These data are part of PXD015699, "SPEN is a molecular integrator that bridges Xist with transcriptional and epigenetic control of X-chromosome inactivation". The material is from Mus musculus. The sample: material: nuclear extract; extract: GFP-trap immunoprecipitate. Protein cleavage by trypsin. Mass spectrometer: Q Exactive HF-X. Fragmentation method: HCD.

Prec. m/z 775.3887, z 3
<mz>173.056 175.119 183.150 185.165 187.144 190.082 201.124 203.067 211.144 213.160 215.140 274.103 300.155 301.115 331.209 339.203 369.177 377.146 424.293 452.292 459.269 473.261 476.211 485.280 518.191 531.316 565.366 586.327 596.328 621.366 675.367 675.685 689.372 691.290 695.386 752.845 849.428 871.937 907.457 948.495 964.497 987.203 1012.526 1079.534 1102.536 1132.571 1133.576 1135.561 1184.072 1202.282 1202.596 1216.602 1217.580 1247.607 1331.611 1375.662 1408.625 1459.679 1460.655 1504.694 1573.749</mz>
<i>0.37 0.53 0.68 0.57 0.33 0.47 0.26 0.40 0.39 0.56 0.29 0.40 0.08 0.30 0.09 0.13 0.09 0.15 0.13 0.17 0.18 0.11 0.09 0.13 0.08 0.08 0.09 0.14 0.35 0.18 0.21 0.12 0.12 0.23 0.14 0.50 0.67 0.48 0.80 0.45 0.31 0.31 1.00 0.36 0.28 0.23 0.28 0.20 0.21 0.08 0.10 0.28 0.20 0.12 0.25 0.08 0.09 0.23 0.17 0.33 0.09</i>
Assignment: DGQPLAGLIQDHMVSGANMTIR
Est. probability: 0.99
Chemical formula: C97H162N30O32S2
Calculated monoisotopic mass: 2323.1413 Da
Mass error: +1.3 ppm
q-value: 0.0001
Source protein: DNA-directed RNA polymerase I subunit RPA1 (Polr1a, O35134)
Taxon: Mus musculus
Observed mass: 2323.144 Da
Residues the ladder does not order: D1-G2, P4-L5, G7-I9, S15-I21
Labelled peaks: b2 at 173.056; y1 at 175.119; b3 at 301.115; internal-QPL at 339.203; y8 at 849.428; y16^2 at 871.937; y17^2 at 907.457; y9 at 948.495; y19^2 at 1012.526; y10 at 1079.534; y11 at 1216.602; y12 at 1331.611; y13 at 1459.679